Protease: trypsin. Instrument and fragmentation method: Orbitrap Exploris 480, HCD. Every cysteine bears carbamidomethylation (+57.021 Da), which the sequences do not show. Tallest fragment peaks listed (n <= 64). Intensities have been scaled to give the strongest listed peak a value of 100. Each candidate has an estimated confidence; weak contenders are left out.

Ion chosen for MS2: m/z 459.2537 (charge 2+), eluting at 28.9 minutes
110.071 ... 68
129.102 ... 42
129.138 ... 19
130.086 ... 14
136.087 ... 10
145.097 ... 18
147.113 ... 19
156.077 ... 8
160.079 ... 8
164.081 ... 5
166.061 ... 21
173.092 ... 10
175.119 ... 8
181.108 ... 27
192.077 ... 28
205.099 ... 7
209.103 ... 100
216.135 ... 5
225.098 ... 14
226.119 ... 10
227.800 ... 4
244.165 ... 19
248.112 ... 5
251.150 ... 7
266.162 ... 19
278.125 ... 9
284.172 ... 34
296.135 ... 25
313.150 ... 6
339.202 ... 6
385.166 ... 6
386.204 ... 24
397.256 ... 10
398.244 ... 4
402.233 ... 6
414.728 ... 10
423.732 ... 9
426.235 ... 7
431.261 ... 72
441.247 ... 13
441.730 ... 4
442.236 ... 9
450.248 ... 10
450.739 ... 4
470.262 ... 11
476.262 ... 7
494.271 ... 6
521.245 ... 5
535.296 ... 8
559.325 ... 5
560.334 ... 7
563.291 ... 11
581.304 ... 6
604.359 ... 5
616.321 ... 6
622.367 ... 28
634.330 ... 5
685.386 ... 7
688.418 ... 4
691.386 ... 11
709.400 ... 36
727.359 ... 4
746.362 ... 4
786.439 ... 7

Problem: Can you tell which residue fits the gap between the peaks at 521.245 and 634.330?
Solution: The gap comes to 113.085. The residue that fits is leucine or isoleucine (L/I), residue mass 113.084.

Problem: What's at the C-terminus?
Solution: Lysine [K].

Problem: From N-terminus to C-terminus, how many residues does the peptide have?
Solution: It contains 8 residues.

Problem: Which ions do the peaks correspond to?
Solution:
110.071 → Imm-H
129.102 → y1-H2O
130.086 → y1-NH3
147.113 → y1
181.108 → a2
209.103 → b2
225.098 → int. HS
226.119 → int. PQ
251.150 → int. IH
266.162 → y2-H2O
278.125 → b3-H2O
284.172 → y2
296.135 → b3
313.150 → int. SPQ
339.202 → int. PQI
397.256 → y3
414.728 → y7-H2O 2+
423.732 → y7 2+
426.235 → int. SPQI
450.248 → p-H2O 2+
450.739 → p-NH3 2+
476.262 → int. PQIH
521.245 → b5
616.321 → b6-H2O
622.367 → y5
634.330 → b6
691.386 → y6-H2O
709.400 → y6

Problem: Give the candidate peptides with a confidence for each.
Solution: AHSPQIHK
Conf.: fairly high, 90%